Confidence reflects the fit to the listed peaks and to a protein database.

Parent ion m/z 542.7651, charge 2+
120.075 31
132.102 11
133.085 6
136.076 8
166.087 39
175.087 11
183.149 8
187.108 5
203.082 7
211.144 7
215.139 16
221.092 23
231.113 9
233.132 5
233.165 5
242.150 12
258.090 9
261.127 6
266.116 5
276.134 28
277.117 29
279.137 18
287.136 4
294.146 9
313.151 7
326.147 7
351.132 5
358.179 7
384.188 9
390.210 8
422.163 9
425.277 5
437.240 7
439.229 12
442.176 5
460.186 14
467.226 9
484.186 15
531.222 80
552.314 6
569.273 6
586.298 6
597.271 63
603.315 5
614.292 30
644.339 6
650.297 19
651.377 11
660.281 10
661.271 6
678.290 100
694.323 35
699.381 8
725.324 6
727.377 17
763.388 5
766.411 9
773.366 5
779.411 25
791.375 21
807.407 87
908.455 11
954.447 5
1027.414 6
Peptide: M[Oxidation]PSQAFLQF
P(correct): 99%
PTMs: oxidation on M1; Monoisotopic mass: 1083.5059 Da; Backbone bonds with an ion: 5 of 8; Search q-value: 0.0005; Protein match: Ral GTPase-activating protein subunit alpha-1 (RALGAPA1, Q6GYQ0); Residues: 596-604; Species: Homo sapiens; Measured neutral mass: 1083.516 Da
Assigned peaks:
166.09: y1
294.15: y2
460.19: b4
531.22: b5
678.29: b6
791.38: b7
276.13: y2-H2O
277.12: y2-NH3
442.18: b4-H2O
467.23: b5-CH4SO
614.29: b6-CH4SO
660.28: b6-H2O
661.27: b6-NH3
727.38: b7-CH4SO
773.37: b7-H2O
650.30: a6
287.14: internal SQA
313.15: internal PSQ
384.19: internal PSQA
644.34: internal PSQAFL

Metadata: Sample: Homo sapiens. Experimental condition: strain: C1R.B*35:01; material: B-lymphoblastoid cells; genotype: transfected with HLA-B*35:01; treatment: uninfected; extract: HLA class I peptides immunopurified with W6/32 antibody; fraction: pool 2. Data were acquired on peptides that had not been treated with a protease. The instrument used was Q Exactive.